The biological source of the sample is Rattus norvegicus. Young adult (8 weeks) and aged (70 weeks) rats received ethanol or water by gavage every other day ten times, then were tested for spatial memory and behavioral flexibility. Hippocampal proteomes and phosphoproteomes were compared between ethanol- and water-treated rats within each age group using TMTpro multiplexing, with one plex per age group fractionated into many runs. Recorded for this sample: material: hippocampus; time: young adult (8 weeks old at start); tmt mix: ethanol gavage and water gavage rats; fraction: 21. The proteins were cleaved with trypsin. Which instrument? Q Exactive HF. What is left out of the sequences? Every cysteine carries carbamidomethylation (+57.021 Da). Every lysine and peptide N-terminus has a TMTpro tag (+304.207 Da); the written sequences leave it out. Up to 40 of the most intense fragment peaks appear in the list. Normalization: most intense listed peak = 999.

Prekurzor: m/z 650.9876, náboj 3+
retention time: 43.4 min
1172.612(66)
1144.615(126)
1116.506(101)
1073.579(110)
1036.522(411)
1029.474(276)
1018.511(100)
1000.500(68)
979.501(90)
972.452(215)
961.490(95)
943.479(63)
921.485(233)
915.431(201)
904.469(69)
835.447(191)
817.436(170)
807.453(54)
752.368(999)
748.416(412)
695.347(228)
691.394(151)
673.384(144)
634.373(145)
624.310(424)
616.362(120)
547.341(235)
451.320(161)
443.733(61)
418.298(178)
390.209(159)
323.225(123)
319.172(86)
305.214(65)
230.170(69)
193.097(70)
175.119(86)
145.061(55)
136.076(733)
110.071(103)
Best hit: LESGGSSGGYGAYAAGSR (0.99)
Modifications: only the fixed ones
Precursor error: +0.3 ppm
Share of listed intensity explained: 83%
Bond coverage: 15 of 17
Protein: SH3 and multiple ankyrin repeat domains protein 1 (Shank1, Q9WV48)
Location: 1305-1322
Organism: Rattus norvegicus
Measured neutral mass: 1949.941 Da
Fragment annotation: 175.119: y1; 319.172: y3; 390.209: y4; 624.310: y6; 695.347: y7; 752.368: y8; 915.431: y9; 972.452: y10; 1029.474: y11; 1116.506: y12; 418.298: b1; 547.341: b2; 634.373: b3; 691.394: b4; 748.416: b5; 835.447: b6; 979.501: b8; 1036.522: b9; 616.362: b3-H2O; 673.384: b4-H2O; 817.436: b6-H2O; 904.469: b7-H2O; 961.490: b8-H2O; 1018.511: b9-H2O; 807.453: a6; 145.061: int SG; 136.076: immonium Y; 305.214: tag ion